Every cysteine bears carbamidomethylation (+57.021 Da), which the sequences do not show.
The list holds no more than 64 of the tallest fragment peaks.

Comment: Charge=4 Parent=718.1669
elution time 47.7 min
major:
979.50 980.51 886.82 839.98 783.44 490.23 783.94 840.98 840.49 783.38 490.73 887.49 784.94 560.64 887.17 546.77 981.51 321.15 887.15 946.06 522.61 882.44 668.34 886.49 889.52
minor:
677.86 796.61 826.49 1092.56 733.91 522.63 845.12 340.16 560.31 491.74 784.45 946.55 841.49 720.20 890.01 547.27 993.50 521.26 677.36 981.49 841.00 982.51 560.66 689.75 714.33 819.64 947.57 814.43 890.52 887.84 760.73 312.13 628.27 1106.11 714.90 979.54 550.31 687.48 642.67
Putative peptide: IVPEIMAKAKAKGVEIVLPVDFVTSSK (90%)
PTMs: none | Formula: C132H225N31O37S | Calculated mass: 2868.6398 Da | Precursor mass error: -0.5 ppm | Matched intensity: 39% | Cleavages seen: 9 of 26 | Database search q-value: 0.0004 | Source protein: Phosphoglycerate kinase (PGKP, Q66PT3) | Precursor neutral mass: 2868.638 Da | Order not shown by the fragments: I1-V2, P3-I16, V23-T24, S25-K27
Fragment ions:
- y3, 321.15
- y9++, 490.23
- y5, 521.26
- y10++, 546.77
- y6, 668.34
- y7, 783.38
- b15++ or b22+++, 783.94
- b16++, 839.98
- y8, 882.44
- y25+++, 886.82
- b17++, 889.52
- b18++, 946.06
- y9, 979.50
- y10, 1092.56

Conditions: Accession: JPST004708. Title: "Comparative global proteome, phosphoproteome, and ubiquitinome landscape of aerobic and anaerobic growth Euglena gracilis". In terms of species, the sample is from Euglena gracilis. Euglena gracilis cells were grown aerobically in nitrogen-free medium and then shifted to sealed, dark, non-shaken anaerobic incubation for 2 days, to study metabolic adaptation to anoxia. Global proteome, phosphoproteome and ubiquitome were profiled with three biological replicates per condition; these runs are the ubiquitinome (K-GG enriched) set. The peptides come from proteins digested with trypsin. Low-resolution MS/MS; allow 0.5 m/z on fragment masses.